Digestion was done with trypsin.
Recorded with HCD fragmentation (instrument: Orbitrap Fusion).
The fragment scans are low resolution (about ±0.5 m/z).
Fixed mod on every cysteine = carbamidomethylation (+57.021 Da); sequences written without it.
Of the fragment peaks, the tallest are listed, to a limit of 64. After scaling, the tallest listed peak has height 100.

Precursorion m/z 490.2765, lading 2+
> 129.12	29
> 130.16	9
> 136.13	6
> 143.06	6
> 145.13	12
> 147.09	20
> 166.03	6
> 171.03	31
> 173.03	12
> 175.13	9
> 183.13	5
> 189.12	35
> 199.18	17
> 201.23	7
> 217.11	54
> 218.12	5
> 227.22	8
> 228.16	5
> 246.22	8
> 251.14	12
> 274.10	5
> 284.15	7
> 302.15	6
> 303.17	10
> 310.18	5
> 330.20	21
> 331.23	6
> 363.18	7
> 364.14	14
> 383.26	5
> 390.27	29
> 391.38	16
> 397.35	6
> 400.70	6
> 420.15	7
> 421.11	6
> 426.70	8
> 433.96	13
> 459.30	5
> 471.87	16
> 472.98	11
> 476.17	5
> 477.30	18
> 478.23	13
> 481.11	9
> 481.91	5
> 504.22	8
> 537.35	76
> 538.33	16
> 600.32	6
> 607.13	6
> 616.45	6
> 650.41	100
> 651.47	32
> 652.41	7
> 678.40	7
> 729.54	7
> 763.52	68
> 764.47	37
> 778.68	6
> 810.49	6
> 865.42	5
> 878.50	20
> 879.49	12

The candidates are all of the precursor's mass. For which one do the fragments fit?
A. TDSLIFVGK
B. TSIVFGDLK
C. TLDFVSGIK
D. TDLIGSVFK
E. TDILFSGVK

E.

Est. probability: 99%
Peak identities:
ion	m/z
y1	147.09
y2	246.22
y3	303.17
y4	390.27
y5	537.35
y6	650.41
y7	763.52
y8	878.50
b2	217.11
b3	330.20
y1-18	129.12
b2-18	199.18
a2	189.12
a3	302.15
p-18^2	481.11
y5 isotope	538.33
y6 isotope	651.47
y7 isotope	764.47
y8 isotope	879.49